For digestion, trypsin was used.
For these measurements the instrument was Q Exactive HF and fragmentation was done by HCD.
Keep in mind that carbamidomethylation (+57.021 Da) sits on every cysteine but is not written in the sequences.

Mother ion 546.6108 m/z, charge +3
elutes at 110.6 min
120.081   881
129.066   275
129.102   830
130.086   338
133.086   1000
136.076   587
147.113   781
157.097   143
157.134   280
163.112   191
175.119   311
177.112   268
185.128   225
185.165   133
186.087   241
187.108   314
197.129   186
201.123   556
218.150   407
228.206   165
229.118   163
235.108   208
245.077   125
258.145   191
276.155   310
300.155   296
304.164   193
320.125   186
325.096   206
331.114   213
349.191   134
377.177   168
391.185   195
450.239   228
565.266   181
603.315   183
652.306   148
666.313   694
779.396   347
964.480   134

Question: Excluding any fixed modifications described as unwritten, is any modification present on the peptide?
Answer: No, none.

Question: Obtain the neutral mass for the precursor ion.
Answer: M = (m/z − 1.00728) × 3 = 1636.811 Da.

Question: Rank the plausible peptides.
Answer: LADFGVAGQLTDTMAK
Conf.: confident

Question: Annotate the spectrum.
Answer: [(120.081, "imm F"), (129.066, "int(AG)"), (129.102, "y1-H2O"), (130.086, "y1-NH3"), (147.113, "y1"), (157.097, "int(GV)"), (157.134, "a2"), (185.128, "b2"), (186.087, "int(GQ)"), (201.123, "y2-NH3"), (218.150, "y2"), (300.155, "b3"), (304.164, "int(FGV)"), (320.125, "int(DFG)"), (349.191, "y3"), (450.239, "y4"), (565.266, "y5"), (603.315, "b6"), (666.313, "y6"), (779.396, "y7"), (964.480, "y9")]

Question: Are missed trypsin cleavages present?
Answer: The peptide contains none.

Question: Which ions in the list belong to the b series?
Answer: b2, b3 and b6.